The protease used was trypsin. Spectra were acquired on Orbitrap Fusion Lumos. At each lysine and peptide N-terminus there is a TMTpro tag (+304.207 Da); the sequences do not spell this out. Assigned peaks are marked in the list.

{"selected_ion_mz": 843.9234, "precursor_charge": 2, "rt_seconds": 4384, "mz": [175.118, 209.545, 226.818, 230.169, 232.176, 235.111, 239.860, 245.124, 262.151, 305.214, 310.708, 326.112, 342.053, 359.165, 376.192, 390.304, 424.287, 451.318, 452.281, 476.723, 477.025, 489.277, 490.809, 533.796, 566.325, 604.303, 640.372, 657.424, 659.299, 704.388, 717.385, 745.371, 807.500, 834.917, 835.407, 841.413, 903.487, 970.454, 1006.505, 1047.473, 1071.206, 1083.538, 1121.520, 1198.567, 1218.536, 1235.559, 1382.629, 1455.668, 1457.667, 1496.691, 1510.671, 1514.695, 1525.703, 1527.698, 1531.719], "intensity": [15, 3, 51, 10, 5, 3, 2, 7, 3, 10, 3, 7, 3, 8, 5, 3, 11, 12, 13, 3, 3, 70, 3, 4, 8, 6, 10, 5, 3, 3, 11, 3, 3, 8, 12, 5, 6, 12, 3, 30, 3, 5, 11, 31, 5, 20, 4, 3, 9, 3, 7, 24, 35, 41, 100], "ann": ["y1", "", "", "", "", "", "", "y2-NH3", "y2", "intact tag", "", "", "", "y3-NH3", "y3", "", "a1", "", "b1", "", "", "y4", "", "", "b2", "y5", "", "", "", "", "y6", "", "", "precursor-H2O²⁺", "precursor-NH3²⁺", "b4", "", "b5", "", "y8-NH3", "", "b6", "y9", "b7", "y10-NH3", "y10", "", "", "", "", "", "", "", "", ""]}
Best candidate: FNGW(+31.99)ELDINSR (probable, 90%)
Mods: dioxidation on W4; Calculated monoisotopic mass: 1685.8334 Da; Mass error: -0.7 ppm; Intensity explained: 45%; Measured neutral mass: 1685.832 Da